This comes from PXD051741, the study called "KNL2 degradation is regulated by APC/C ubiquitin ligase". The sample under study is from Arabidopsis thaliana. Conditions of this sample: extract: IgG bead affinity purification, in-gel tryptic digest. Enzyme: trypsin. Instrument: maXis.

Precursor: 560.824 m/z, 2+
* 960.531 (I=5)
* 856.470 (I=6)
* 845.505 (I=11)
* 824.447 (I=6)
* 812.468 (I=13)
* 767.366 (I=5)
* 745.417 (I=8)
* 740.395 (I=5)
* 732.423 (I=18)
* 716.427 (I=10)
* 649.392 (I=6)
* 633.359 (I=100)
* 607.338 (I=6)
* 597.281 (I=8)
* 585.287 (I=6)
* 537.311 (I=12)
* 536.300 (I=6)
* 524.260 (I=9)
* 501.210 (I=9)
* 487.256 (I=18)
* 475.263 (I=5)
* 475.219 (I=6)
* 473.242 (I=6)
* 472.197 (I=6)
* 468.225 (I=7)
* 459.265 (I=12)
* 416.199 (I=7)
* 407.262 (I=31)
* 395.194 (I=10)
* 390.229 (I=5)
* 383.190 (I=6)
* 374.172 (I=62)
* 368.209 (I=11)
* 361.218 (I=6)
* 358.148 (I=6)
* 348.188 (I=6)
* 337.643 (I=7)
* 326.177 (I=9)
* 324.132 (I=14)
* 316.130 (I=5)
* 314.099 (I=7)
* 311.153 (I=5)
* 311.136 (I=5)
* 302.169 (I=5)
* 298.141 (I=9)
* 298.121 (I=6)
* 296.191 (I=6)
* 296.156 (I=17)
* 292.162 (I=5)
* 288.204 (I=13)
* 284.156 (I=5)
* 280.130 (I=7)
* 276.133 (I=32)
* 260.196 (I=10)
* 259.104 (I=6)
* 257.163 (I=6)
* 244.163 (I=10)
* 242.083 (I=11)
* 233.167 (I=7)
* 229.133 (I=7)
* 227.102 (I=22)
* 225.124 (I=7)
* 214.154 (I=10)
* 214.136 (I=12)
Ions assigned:
ion	m/z
y2 +LK	260.196
y3 +F	407.262
y4 +E	536.300
y5 +P	633.359
y6 +V	732.423
y7 +L	845.505
b2 +FQ	276.133
y3-NH3	390.229
b2-NH3	259.104
a3	361.218
Peptide: FQLVPEFLK
Certainty: 99%
Modifications: none
Molecular formula: C56H85N11O13
Theoretical neutral mass: 1119.6328 Da
Intensity explained: 31%
Cleavages seen: 6 of 8
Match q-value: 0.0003
Protein: DNA-directed RNA polymerase III subunit 2 (NRPC2, F4KD38)
Protein's organism: Arabidopsis thaliana
Neutral mass: 1119.633 Da